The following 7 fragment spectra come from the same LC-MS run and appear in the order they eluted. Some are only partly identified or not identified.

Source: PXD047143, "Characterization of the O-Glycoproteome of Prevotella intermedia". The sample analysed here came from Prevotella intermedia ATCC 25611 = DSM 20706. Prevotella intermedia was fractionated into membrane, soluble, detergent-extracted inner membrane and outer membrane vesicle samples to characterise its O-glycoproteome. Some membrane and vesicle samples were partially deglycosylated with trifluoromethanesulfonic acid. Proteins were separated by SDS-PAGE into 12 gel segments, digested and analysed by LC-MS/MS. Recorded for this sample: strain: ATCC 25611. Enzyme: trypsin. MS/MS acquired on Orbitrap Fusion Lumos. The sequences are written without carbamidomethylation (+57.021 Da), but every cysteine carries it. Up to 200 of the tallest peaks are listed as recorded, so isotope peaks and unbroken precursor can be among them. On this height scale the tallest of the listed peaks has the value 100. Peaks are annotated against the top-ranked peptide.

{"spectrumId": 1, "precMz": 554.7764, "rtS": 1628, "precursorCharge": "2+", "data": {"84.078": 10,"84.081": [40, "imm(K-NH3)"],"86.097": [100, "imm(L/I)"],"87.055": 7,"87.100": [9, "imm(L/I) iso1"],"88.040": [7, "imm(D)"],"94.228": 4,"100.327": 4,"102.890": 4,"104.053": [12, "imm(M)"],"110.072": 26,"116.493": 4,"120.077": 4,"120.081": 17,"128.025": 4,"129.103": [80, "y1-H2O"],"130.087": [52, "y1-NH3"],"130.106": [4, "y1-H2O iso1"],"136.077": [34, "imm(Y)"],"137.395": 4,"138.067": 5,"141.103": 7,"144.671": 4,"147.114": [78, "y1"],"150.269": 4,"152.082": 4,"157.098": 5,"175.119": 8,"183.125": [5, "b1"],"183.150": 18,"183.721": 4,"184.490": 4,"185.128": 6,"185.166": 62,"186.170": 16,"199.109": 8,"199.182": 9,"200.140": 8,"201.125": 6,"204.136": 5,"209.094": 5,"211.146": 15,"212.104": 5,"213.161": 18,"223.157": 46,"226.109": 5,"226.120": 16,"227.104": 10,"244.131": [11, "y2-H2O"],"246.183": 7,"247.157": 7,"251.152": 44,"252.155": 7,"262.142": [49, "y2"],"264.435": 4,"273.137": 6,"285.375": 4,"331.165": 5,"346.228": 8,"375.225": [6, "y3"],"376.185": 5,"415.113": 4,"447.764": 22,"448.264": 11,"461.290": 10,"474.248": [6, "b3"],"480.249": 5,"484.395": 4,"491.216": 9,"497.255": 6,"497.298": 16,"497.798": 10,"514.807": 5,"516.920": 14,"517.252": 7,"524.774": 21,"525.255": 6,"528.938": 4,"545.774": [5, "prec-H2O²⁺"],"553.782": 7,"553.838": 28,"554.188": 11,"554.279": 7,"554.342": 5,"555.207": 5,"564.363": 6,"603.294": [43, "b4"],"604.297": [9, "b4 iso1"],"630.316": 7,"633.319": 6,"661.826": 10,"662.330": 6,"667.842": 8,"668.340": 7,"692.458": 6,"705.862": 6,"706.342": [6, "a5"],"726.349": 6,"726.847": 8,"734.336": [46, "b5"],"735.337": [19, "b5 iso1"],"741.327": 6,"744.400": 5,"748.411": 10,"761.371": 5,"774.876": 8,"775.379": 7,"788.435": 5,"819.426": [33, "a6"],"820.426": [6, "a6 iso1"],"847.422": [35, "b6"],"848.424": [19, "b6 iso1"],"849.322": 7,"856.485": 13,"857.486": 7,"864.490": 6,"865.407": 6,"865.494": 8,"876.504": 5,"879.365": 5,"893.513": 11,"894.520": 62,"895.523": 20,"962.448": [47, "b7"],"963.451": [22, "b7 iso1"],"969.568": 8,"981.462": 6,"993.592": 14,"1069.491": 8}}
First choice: (+26)-RYQEMIDK
Posterior probability: 80%
Lower-ranked matches: none of these - 20%
Observed mass: 1107.538 Da

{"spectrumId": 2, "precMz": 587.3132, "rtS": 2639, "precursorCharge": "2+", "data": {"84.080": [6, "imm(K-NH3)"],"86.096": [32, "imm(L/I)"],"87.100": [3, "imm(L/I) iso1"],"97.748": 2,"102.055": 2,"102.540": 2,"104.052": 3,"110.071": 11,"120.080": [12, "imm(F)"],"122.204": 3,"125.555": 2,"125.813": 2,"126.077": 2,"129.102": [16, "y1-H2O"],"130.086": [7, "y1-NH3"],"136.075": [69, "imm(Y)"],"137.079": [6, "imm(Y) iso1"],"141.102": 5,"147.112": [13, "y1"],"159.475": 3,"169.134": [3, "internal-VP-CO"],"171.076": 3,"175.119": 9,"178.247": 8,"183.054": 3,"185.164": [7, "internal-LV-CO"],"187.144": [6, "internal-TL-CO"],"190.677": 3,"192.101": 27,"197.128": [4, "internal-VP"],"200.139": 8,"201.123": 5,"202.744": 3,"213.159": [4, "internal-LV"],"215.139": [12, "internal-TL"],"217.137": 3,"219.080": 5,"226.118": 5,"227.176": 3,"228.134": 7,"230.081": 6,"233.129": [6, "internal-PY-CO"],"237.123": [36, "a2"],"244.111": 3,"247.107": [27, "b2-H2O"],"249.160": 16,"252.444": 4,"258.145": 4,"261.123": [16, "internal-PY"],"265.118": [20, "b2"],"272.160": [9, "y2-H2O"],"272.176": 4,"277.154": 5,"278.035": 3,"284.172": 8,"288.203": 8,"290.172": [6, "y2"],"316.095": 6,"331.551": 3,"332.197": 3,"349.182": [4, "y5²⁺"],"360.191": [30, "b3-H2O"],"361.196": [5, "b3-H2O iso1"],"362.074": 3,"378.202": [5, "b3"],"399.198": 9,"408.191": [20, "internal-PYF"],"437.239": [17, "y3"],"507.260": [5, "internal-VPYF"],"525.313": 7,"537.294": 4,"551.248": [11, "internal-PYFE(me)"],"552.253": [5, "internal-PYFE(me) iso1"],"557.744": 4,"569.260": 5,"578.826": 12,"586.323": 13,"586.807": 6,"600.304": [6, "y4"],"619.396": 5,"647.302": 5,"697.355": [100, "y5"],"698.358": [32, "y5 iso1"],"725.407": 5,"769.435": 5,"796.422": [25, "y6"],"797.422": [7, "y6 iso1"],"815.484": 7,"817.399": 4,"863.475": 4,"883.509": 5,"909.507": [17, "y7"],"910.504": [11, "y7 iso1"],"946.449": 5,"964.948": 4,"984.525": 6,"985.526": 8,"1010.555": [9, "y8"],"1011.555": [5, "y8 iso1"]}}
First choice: YTLVPYFE(me)K
Posterior probability: 90%
Calculated monoisotopic mass: 1172.6118 Da | Observed mass: 1172.612 Da

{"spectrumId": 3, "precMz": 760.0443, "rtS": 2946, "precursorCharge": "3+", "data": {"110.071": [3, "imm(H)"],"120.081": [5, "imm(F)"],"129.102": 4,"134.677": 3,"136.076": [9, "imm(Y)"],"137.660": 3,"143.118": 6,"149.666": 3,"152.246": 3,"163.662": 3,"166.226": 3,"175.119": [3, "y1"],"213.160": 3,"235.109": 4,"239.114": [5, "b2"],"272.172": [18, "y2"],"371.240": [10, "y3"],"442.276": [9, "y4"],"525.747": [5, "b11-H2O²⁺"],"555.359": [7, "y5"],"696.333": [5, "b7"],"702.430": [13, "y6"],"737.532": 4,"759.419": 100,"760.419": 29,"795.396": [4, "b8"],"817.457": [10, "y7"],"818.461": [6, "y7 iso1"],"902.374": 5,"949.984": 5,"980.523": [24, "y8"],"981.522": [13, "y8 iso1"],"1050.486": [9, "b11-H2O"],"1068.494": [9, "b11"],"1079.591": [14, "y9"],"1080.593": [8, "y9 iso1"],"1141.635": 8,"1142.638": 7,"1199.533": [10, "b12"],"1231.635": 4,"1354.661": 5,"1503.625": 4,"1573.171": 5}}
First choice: THLTAN(deam)GVEGSMVYDFLAVPR
Posterior probability: 90%
Calculated monoisotopic mass: 2277.1100 Da | Observed mass: 2277.111 Da

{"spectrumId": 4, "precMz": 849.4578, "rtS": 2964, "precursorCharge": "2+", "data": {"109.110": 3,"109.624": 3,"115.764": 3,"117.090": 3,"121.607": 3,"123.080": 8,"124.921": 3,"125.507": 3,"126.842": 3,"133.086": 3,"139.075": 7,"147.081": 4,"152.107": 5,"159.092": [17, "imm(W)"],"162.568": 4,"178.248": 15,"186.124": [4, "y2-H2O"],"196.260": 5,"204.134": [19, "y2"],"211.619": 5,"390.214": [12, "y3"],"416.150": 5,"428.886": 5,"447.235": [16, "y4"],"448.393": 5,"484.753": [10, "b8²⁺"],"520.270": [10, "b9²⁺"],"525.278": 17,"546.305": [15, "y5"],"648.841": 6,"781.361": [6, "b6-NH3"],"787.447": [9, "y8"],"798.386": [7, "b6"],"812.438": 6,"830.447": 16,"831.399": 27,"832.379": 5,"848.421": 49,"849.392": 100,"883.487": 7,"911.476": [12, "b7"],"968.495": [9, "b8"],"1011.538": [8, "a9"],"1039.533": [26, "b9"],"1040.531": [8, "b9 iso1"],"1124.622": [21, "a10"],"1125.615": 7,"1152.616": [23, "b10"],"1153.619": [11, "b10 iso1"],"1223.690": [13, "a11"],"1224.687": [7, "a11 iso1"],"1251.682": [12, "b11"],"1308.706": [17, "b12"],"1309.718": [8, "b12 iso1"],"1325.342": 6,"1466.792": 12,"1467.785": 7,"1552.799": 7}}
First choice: (ac)-INRDWAIGAIVGWGK
Posterior probability: 55%
Lower-ranked matches: none of these - 45%
Observed mass: 1696.901 Da

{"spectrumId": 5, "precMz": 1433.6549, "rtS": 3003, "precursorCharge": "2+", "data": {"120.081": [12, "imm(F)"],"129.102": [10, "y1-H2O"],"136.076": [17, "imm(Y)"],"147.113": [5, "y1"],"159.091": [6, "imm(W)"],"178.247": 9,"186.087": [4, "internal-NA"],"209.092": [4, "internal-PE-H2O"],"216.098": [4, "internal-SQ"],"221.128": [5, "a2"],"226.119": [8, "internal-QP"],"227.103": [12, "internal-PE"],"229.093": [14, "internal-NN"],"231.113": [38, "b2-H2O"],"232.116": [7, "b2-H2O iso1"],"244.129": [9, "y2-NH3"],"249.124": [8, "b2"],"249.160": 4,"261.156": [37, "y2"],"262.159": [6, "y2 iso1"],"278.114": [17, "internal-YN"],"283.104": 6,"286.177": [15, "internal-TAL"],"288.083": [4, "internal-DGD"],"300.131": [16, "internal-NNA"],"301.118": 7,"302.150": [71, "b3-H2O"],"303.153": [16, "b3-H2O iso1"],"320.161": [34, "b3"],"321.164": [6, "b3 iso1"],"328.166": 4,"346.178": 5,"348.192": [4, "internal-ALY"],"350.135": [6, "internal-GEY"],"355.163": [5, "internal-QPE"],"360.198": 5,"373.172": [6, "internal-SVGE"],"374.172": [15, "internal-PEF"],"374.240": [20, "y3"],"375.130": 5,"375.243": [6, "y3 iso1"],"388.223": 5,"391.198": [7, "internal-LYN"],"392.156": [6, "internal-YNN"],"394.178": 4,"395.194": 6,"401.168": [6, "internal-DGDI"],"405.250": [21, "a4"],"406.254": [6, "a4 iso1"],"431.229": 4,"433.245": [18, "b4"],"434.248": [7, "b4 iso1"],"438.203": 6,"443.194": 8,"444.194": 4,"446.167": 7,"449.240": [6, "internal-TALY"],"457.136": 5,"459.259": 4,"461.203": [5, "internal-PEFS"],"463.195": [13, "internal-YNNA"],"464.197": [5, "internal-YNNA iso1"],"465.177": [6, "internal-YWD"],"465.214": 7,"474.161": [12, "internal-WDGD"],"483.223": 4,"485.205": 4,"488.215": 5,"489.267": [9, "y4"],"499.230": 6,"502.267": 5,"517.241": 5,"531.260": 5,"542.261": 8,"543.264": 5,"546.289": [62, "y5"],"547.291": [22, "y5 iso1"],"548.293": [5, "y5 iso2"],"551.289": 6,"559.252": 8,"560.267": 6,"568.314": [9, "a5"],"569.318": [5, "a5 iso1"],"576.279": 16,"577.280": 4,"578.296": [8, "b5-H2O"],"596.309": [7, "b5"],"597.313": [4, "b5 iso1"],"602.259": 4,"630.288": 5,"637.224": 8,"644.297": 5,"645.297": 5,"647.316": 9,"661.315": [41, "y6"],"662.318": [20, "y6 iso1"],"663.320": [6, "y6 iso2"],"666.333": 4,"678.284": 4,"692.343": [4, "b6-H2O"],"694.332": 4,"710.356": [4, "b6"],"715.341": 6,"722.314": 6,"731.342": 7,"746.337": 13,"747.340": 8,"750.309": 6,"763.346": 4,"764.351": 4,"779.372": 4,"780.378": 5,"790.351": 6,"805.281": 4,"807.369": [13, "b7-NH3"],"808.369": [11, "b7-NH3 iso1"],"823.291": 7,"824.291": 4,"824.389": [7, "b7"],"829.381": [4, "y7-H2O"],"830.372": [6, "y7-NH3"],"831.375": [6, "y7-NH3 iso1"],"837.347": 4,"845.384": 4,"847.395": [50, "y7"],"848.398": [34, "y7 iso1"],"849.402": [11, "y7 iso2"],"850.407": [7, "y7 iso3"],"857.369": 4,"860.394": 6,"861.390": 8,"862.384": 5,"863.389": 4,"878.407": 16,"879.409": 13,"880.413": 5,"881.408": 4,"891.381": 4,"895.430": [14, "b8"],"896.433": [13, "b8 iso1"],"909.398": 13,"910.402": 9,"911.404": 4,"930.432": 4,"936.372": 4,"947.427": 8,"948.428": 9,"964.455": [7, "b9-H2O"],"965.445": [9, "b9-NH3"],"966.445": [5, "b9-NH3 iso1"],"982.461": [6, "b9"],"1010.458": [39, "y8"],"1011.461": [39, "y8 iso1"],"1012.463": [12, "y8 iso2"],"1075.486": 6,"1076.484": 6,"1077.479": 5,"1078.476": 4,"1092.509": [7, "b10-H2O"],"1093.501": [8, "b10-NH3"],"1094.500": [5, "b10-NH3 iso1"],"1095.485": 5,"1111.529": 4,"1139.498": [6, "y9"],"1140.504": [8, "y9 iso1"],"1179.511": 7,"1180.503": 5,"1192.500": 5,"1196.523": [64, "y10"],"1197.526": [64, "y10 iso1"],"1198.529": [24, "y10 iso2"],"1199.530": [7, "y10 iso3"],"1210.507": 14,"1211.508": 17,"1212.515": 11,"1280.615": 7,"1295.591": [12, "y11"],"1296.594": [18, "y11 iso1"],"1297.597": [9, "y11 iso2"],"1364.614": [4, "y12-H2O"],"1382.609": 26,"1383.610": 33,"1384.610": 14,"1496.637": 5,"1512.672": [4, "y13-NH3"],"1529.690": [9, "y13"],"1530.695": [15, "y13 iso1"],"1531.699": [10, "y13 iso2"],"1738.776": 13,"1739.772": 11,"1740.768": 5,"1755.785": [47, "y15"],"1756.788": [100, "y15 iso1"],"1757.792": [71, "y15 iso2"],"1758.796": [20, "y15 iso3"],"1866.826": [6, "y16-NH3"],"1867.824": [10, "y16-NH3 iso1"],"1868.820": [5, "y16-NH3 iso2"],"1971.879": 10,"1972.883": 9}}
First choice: FTALYNNASQPEFSVGEYWDGDINK picked at isotope +1
Posterior probability: 50%
Lower-ranked matches: FTALYNNASQPEFSVGEYWDGDLNK picked at isotope +1 - 50%
I/L variants: identical fragment masses.
Observed mass: 2865.295 Da (M+1 peak)

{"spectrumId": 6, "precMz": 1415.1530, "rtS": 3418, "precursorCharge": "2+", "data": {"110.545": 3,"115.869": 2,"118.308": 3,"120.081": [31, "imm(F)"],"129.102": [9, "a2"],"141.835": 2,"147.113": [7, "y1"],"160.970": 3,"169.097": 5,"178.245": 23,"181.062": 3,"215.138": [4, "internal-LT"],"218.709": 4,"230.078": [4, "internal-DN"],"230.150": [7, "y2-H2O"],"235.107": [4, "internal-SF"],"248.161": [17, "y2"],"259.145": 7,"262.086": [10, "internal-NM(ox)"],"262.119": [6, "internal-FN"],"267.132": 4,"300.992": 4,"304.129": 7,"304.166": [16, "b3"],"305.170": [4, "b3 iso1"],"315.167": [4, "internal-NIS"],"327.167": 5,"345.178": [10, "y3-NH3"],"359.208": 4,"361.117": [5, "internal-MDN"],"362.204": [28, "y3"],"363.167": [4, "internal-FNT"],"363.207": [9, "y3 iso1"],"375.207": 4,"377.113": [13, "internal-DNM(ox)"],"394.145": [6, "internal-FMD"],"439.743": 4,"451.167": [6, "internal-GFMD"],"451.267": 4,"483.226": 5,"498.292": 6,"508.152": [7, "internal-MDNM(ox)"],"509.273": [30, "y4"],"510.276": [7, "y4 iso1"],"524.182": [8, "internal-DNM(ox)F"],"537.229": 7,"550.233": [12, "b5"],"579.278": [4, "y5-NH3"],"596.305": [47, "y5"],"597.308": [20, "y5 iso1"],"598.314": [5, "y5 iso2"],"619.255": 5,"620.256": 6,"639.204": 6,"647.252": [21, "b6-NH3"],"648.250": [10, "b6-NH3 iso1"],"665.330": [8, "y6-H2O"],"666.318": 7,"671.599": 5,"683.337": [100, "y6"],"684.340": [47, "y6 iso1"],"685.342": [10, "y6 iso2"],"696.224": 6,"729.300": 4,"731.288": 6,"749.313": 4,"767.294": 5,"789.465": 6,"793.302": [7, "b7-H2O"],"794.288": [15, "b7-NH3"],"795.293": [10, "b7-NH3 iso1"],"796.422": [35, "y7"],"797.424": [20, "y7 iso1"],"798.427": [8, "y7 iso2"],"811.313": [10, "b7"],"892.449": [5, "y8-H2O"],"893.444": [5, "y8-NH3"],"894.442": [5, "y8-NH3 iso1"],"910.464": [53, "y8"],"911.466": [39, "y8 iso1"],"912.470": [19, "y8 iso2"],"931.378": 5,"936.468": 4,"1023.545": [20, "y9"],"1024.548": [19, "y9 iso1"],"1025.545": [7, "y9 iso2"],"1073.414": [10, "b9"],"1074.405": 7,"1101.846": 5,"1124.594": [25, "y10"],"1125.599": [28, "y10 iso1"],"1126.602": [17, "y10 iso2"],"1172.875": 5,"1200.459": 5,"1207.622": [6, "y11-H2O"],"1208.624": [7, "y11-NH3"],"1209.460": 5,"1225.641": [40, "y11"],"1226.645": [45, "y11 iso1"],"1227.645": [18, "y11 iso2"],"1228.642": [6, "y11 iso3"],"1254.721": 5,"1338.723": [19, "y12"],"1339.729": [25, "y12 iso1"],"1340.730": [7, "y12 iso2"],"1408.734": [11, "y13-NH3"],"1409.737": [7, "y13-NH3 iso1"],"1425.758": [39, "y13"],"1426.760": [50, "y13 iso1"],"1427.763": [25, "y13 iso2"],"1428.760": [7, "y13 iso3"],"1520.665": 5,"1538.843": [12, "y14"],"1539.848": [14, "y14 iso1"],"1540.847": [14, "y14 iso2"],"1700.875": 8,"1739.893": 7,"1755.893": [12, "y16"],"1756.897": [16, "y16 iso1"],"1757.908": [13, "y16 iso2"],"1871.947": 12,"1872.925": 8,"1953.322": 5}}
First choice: VGFMDNM(ox)FDGCISLTTLNISSFNTK picked at isotope +1
Posterior probability: 99%
Calculated monoisotopic mass: 2827.2867 Da | Observed mass: 2828.291 Da (M+1 peak)

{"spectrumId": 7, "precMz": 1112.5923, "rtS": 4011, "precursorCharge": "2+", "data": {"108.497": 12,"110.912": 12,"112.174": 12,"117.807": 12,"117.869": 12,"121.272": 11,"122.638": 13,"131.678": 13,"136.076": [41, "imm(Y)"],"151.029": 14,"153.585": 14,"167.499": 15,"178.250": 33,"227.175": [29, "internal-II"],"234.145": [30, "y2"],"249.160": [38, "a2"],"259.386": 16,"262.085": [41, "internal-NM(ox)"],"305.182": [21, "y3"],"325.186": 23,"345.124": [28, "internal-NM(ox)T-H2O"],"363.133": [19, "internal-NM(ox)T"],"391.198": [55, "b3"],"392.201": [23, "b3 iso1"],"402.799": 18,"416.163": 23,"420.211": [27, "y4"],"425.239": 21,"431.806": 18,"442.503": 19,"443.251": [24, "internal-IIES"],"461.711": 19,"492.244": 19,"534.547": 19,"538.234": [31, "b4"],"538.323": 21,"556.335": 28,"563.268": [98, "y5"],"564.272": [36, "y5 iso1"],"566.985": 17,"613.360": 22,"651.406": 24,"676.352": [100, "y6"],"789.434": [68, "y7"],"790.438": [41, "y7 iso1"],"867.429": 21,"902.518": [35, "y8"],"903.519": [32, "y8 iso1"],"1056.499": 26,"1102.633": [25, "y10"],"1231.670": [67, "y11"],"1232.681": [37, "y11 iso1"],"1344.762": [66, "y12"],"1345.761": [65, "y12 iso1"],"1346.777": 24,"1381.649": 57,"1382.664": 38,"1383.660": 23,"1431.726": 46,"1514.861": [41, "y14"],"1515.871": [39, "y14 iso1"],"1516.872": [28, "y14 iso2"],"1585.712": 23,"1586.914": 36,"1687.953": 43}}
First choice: LYNM(ox)TAGIIESLLLIE(me)DASK
Posterior probability: 45%
Lower-ranked matches: LYNM(ox)TAGIIESLLLLE(me)DASK - 45%
I/L variants: identical fragment masses.
Observed mass: 2223.170 Da